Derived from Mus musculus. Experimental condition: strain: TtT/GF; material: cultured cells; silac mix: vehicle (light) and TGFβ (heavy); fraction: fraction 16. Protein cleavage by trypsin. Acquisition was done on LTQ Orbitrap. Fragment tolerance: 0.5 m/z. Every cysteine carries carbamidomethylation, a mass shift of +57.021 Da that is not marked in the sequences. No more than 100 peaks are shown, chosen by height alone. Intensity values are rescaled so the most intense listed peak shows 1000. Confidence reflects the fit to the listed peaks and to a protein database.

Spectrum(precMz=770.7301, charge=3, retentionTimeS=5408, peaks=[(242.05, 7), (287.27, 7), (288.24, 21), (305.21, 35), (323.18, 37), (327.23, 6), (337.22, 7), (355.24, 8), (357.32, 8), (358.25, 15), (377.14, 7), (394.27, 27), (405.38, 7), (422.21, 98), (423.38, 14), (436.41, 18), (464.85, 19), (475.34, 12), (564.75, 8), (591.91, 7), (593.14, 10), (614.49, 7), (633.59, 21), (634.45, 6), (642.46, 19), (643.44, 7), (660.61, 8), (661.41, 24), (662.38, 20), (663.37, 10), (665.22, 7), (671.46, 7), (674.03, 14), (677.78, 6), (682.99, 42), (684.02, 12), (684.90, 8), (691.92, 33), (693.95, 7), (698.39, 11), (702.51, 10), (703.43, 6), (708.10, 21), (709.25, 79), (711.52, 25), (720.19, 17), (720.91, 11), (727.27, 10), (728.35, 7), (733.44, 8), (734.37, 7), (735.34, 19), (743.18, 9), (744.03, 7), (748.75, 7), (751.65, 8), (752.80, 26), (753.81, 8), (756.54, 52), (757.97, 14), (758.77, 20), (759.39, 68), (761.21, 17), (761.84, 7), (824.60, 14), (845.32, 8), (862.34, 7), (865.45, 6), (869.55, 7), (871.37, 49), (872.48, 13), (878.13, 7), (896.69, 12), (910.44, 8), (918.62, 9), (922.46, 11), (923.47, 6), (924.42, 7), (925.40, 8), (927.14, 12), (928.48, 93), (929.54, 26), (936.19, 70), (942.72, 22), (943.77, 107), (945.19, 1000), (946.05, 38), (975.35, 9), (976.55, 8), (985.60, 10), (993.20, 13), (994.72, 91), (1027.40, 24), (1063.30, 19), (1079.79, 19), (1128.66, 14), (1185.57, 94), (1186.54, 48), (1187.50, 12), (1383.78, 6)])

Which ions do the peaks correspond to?
305.21: b3-H2O, 323.18: b3, 394.27: a4, 422.21: b4, 423.38: b4 13C, 661.41: y7, 682.99: b13-H2O++, 691.92: b13++, 709.25: y21+++, 711.52: b14-H2O++, 756.54: y8-H2O, 871.37: y9, 872.48: y9 13C, 928.48: y10, 929.54: y10 13C, 936.19: y19-H2O++, 945.19: y19++, 994.72: y20++, 1027.40: y11

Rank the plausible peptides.
GQHVPGSPFQFTVGPLGEGGAHK[Label:13C(6)]
Estimated confidence: confident

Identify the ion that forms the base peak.
The ion at m/z 945.19 is y19++, corresponding to the last 19 residues (PGSPFQFTVGPLGEGGAHK), charge 2+.

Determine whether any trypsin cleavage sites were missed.
Count: 0.